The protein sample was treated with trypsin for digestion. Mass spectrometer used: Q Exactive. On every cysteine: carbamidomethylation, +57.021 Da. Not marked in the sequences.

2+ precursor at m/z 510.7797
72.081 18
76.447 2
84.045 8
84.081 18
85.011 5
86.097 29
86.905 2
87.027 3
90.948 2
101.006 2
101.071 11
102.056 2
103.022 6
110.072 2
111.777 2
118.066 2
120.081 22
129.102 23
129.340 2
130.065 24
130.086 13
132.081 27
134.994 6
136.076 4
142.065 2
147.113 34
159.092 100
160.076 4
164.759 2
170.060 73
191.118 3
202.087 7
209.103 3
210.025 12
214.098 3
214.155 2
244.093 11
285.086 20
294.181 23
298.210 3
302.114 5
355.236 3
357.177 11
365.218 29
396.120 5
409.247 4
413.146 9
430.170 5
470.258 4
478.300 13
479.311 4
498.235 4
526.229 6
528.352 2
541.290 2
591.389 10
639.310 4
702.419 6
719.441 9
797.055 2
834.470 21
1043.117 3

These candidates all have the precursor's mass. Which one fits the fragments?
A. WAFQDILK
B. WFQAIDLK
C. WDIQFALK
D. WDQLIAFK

(D)
Match counts for b and y ions: 2 for A, 2 for B, 5 for C and 9 for D.

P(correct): 0.99
Fragment annotation:
y1	147.113
y2	294.181
y3	365.218
y4	478.300
y5	591.389
y6	719.441
y7	834.470
b2	302.114
b3	430.170
y1-H2O	129.102
y1-NH3	130.086
y6-NH3	702.419
b3-NH3	413.146
b4-NH3	526.229
b5-NH3	639.310
DQ internal	244.093
LIA internal	298.210
QLI internal	355.236
DQL internal	357.177
DQLI internal	470.258
imm(Q-NH3)	84.045
imm(K-NH3)	84.081
imm(L/I)	86.097
imm(Q)	101.071
imm(F)	120.081
imm(W)	159.092